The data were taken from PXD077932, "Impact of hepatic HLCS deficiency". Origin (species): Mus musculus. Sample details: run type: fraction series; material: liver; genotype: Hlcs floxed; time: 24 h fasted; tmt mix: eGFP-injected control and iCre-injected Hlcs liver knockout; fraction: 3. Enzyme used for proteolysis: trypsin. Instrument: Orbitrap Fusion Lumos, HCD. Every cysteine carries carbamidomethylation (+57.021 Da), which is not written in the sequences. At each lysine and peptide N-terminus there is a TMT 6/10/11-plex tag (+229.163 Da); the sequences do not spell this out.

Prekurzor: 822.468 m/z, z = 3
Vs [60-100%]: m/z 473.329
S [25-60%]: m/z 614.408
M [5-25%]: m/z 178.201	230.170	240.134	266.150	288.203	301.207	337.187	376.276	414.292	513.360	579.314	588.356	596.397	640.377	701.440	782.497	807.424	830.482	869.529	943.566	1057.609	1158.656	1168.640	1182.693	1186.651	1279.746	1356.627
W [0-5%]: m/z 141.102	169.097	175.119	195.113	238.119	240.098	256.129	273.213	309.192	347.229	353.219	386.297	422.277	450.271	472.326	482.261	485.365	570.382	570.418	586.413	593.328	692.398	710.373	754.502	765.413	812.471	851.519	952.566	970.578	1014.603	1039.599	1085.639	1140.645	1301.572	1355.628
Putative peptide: ALVTPASTSEPPAALELDPK
Match probability: 99%
Modifications: only the fixed ones
Theoretical neutral mass: 2464.3831 Da
Intensity explained: 85%
Source protein: Receptor expression-enhancing protein 6 (Reep6, Q9JM62)
Protein positions: 182-201
Organism: Mus musculus
Interpreted peaks: {"141.102": "internal PA-CO", "169.097": "internal PA", "195.113": "internal PP", "230.170": "whole tag", "238.119": "internal PAS-H2O", "240.134": "internal PAA", "256.129": "internal PAS", "266.150": "internal PPA", "273.213": "a1+", "301.207": "b1+", "337.187": "internal PPAA", "353.219": "internal PAAL", "376.276": "y1+", "386.297": "a2+", "414.292": "b2+", "450.271": "internal PPAAL", "473.329": "y2+", "482.261": "internal PAALE", "485.365": "a3+", "513.360": "b3+", "579.314": "internal PPAALE", "586.413": "a4+", "588.356": "y3+", "596.397": "b4-H2O+", "614.408": "b4+", "640.377": "y10++", "701.440": "y4+", "754.502": "a6+", "782.497": "b6+", "812.471": "y5-H2O+", "830.482": "y5+", "851.519": "b7-H2O+", "869.529": "b7+", "943.566": "y6+", "952.566": "b8-H2O+", "970.578": "b8+", "1014.603": "y7+", "1039.599": "b9-H2O+", "1057.609": "b9+", "1085.639": "y8+", "1158.656": "a10+", "1168.640": "b10-H2O+", "1182.693": "y9+", "1186.651": "b10+", "1279.746": "y10+"}